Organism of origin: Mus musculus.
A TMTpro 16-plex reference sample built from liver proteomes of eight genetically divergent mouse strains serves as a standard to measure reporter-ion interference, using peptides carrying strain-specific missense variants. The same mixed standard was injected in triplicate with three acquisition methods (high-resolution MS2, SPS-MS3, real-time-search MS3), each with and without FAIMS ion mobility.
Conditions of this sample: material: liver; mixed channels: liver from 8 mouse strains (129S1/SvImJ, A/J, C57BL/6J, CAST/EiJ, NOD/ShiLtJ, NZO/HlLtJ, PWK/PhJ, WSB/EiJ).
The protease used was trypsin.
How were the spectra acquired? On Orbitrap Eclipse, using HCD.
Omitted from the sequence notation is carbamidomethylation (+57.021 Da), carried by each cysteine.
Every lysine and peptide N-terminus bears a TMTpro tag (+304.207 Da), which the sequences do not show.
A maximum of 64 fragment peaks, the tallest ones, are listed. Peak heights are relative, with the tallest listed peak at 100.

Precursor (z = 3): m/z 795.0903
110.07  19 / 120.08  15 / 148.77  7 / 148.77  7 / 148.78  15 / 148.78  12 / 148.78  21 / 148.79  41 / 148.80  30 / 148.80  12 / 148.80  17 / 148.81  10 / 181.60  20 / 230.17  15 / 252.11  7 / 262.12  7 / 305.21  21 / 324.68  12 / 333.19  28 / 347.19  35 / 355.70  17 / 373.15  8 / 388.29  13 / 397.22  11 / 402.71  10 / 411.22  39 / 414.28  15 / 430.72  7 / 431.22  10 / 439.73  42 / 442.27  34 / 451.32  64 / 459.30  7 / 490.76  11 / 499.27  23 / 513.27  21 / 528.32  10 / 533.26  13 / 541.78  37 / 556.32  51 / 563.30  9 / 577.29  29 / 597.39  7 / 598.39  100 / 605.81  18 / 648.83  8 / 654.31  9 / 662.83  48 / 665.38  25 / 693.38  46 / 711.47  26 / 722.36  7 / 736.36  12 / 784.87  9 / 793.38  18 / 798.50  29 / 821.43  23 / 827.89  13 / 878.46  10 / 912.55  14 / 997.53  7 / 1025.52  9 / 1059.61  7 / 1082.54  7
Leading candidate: HNHQGFGAGNFNSLFK
ID confidence: 99%
PTMs: only the fixed ones
Molecular formula: C96[13C]14H161N27[15N]4O28
Precursor mass error: +0.5 ppm
Backbone bonds with an ion: 15 of 15
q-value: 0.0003
Protein: 4-hydroxyphenylpyruvate dioxygenase (Hpd, P49429)
Organism: Mus musculus
Measured neutral mass: 2382.249 Da
Order not fixed by the main ion series: none
Fragment assignments:
| m/z | ion |
|---|---|
| 110.07 | imm(H) |
| 120.08 | imm(F) |
| 252.11 | int. NH |
| 262.12 | int. NF |
| 305.21 | cleaved tag |
| 347.19 | b3++ |
| 402.71 | b4-NH3++ |
| 411.22 | b4++ |
| 414.28 | a1+ |
| 430.72 | b5-H2O++ |
| 431.22 | b5-NH3++ |
| 439.73 | b5++ |
| 442.27 | b1+ |
| 451.32 | y1+ |
| 513.27 | b6++ |
| 528.32 | a2+ |
| 533.26 | b7-NH3++ |
| 541.78 | b7++ |
| 556.32 | b2+ |
| 577.29 | b8++ |
| 598.39 | y2+ |
| 605.81 | b9++ |
| 654.31 | b10-NH3++ |
| 662.83 | b10++ |
| 665.38 | a3+ |
| 693.38 | b3+ |
| 711.47 | y3+ |
| 736.36 | b11++ |
| 784.87 | b12-NH3++ |
| 793.38 | b12++ |
| 798.50 | y4+ |
| 821.43 | b4+ |
| 827.89 | b13-H2O++ |
| 878.46 | b5+ |
| 912.55 | y5+ |
| 997.53 | a6+ |
| 1025.52 | b6+ |
| 1059.61 | y6+ |
| 1082.54 | b7+ |